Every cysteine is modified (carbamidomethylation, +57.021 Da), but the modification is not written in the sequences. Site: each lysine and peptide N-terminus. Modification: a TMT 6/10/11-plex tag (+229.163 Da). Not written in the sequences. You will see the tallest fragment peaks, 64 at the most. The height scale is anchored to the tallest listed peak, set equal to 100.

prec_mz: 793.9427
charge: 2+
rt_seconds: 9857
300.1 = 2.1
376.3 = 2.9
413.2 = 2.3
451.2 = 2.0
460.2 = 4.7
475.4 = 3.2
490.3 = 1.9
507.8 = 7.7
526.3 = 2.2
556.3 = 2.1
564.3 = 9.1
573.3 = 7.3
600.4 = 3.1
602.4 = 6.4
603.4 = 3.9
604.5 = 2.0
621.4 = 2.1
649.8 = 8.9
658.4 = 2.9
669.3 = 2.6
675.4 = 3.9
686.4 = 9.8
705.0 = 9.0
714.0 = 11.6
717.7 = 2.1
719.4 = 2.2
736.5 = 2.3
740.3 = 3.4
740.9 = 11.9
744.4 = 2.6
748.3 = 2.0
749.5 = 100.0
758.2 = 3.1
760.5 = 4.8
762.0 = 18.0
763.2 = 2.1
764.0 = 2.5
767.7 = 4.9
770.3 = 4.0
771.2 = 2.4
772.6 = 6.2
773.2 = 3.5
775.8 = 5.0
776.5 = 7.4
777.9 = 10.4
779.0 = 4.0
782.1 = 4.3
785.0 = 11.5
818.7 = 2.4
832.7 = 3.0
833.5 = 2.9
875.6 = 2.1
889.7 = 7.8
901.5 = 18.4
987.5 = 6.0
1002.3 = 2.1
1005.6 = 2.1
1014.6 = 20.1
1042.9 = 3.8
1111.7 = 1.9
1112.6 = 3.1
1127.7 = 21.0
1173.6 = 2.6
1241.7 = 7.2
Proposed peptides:
- CSPTLLLLNGQAA (confidence 90%)
Modified residues: only the fixed ones
Elemental formula: C66[13C]4H120N17[15N]O21S
Monoisotopic mass: 1585.8701 Da
Mass error: +0.5 ppm
Backbone bonds with an ion: 5 of 12
Observed mass: 1585.871 Da
Labelled peaks: y5 = 460.2 | y6 = 573.3 | y7-NH3 = 669.3 | b4 = 675.4 | y7 = 686.4 | a5 = 760.5 | precursor-H2O++ = 785.0 | b6 = 901.5 | b7 = 1014.6 | b8 = 1127.7 | b9 = 1241.7

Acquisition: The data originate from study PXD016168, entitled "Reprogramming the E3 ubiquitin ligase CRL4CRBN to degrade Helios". The analysed material came from Homo sapiens. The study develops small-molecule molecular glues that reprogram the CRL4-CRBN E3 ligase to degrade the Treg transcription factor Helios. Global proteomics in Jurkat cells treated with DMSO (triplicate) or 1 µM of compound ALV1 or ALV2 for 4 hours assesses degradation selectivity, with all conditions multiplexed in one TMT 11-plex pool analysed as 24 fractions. The digest was prepared with trypsin. Precursors were fragmented using CID; instrument: Orbitrap Fusion Lumos. Fragments were measured at unit resolution, so match them within 0.5 m/z.